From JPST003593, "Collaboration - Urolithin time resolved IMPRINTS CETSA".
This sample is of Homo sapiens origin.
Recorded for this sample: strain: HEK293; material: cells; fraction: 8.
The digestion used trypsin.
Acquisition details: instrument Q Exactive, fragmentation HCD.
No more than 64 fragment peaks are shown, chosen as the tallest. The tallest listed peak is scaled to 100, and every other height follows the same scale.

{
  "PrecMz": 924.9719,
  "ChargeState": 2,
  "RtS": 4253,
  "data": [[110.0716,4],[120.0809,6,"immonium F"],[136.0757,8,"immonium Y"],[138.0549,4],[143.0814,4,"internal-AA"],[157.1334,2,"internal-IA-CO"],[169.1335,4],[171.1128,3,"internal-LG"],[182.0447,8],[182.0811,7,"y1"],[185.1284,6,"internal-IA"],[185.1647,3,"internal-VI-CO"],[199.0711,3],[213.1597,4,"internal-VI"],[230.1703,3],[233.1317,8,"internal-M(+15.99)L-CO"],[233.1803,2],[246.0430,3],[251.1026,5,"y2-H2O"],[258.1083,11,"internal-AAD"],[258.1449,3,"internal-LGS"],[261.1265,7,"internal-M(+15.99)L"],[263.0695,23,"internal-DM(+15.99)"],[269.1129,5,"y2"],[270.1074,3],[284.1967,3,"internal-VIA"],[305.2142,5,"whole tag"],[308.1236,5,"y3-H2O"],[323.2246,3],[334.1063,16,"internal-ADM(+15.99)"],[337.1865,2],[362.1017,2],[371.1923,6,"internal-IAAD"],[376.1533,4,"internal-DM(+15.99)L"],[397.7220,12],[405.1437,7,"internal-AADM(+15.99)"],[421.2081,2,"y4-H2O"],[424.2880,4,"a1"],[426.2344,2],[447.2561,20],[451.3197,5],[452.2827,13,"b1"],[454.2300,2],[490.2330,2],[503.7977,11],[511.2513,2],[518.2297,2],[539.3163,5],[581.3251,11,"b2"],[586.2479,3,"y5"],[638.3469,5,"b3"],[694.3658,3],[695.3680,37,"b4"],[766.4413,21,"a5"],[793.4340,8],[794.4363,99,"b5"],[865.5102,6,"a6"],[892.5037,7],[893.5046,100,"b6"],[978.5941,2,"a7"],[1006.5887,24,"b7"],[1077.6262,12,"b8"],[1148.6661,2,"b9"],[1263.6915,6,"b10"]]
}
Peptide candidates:
  (+304.21)-FEGGVVIAADM(+15.99)LGSY [very strong]
Modified residues: a TMTpro tag on the N-terminus and oxidation on M11
Error: -0.4 ppm
Bond coverage: 12 of 14
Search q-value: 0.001
From protein: Proteasome subunit beta type-4 (PSMB4, P28070)
Residues: 61-75
Neutral mass: 1847.929 Da
Peptide ends: one end was not made by the enzyme
Residues the ladder does not order: M11-G13